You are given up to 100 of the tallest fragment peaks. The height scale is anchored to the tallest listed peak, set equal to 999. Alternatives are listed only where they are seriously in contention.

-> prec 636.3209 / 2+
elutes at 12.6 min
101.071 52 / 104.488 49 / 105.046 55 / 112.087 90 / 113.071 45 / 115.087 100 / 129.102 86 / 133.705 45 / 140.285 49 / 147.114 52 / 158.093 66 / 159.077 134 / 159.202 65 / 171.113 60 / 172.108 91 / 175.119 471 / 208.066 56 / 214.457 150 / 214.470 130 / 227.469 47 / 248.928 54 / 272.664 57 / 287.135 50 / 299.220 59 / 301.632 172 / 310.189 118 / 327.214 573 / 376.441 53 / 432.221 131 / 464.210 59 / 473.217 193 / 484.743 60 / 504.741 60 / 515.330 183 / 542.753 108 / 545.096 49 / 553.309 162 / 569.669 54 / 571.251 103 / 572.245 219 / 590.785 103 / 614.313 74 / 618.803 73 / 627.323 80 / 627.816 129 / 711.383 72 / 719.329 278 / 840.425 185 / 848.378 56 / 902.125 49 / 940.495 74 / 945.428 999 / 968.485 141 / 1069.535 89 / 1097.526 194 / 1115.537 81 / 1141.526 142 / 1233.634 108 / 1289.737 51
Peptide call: IGRPEGTEQER - very high, 99%
Chemical formula: C51H86N18O20 | Monoisotopic mass: 1270.6266 Da | Bonds covered: 8 of 10 | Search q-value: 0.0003 | Order not shown by the fragments: I1-G2, G6-T7
Peaks accounted for:
175.119  y1
432.221  y3
719.329  y6
848.378  y7
945.428  y8
473.217  y8²⁺
171.113  b2
327.214  b3
553.309  b5
711.383  b7
840.425  b8
968.485  b9
484.743  b9²⁺
1097.526  b10
158.093  y1-NH3
287.135  y2-NH3
464.210  y8-H2O²⁺
542.753  y9-NH3²⁺
1141.526  y10-NH3
310.189  b3-NH3
299.220  a3
1069.535  a10
627.323  precursor-H2O²⁺
627.816  precursor-NH3²⁺
159.077  internal GT
101.071  Imm-Q
112.087  Imm-R-NH3

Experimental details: Source species: Xenopus laevis. Sample conditions: material: calvaria bone (frontoparietal); time: stage NF60 (metamorphic tadpole). Proteins were subjected to digestion with trypsin. MS instrument: Q Exactive HF-X | fragmentation: HCD.